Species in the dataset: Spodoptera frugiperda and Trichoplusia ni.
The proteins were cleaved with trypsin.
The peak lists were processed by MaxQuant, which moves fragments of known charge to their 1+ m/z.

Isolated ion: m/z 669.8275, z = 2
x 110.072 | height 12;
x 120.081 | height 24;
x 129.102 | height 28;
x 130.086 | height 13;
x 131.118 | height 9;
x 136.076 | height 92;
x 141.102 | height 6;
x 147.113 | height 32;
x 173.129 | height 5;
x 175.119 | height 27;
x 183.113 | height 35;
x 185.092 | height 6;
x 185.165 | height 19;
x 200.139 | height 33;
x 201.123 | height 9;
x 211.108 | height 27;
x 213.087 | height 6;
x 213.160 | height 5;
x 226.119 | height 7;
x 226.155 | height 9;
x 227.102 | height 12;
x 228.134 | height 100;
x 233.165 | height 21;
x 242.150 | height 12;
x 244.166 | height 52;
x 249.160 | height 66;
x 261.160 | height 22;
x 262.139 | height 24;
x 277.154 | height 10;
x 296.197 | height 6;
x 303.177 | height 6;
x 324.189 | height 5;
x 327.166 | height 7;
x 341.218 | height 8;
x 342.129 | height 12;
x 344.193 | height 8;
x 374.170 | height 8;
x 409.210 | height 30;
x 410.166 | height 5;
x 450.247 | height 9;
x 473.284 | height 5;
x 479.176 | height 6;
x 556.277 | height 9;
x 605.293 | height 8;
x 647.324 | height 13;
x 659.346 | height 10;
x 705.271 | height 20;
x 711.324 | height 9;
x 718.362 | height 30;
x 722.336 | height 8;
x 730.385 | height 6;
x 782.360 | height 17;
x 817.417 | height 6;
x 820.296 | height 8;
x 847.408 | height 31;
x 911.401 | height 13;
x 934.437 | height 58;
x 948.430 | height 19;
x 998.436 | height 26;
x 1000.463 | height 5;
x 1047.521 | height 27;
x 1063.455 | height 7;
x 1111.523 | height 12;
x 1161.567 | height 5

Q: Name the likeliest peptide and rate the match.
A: LNLSEANM(ox)FQR (probable); alternatively LNLSESNMFQR (outside chance)

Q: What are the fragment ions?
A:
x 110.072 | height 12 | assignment ?;
x 120.081 | height 24 | assignment F immonium;
x 129.102 | height 28 | assignment ?;
x 130.086 | height 13 | assignment ?;
x 131.118 | height 9 | assignment ?;
x 136.076 | height 92 | assignment ?;
x 141.102 | height 6 | assignment ?;
x 147.113 | height 32 | assignment ?;
x 173.129 | height 5 | assignment ?;
x 175.119 | height 27 | assignment y1;
x 183.113 | height 35 | assignment ?;
x 185.092 | height 6 | assignment ?;
x 185.165 | height 19 | assignment ?;
x 200.139 | height 33 | assignment a2;
x 201.123 | height 9 | assignment ?;
x 211.108 | height 27 | assignment b2-NH3;
x 213.087 | height 6 | assignment ?;
x 213.160 | height 5 | assignment ?;
x 226.119 | height 7 | assignment ?;
x 226.155 | height 9 | assignment ?;
x 227.102 | height 12 | assignment ?;
x 228.134 | height 100 | assignment b2;
x 233.165 | height 21 | assignment ?;
x 242.150 | height 12 | assignment ?;
x 244.166 | height 52 | assignment ?;
x 249.160 | height 66 | assignment ?;
x 261.160 | height 22 | assignment ?;
x 262.139 | height 24 | assignment ?;
x 277.154 | height 10 | assignment ?;
x 296.197 | height 6 | assignment ?;
x 303.177 | height 6 | assignment y2;
x 324.189 | height 5 | assignment b3-NH3;
x 327.166 | height 7 | assignment ?;
x 341.218 | height 8 | assignment b3;
x 342.129 | height 12 | assignment ?;
x 344.193 | height 8 | assignment ?;
x 374.170 | height 8 | assignment ?;
x 409.210 | height 30 | assignment ?;
x 410.166 | height 5 | assignment ?;
x 450.247 | height 9 | assignment y3;
x 473.284 | height 5 | assignment ?;
x 479.176 | height 6 | assignment ?;
x 556.277 | height 9 | assignment ?;
x 605.293 | height 8 | assignment ?;
x 647.324 | height 13 | assignment y5-CH4SO;
x 659.346 | height 10 | assignment ?;
x 705.271 | height 20 | assignment ?;
x 711.324 | height 9 | assignment y5;
x 718.362 | height 30 | assignment y6-CH4SO;
x 722.336 | height 8 | assignment ?;
x 730.385 | height 6 | assignment ?;
x 782.360 | height 17 | assignment y6;
x 817.417 | height 6 | assignment ?;
x 820.296 | height 8 | assignment ?;
x 847.408 | height 31 | assignment y7-CH4SO;
x 911.401 | height 13 | assignment y7;
x 934.437 | height 58 | assignment y8-CH4SO;
x 948.430 | height 19 | assignment ?;
x 998.436 | height 26 | assignment y8;
x 1000.463 | height 5 | assignment ?;
x 1047.521 | height 27 | assignment y9-CH4SO;
x 1063.455 | height 7 | assignment ?;
x 1111.523 | height 12 | assignment y9;
x 1161.567 | height 5 | assignment y10-CH4SO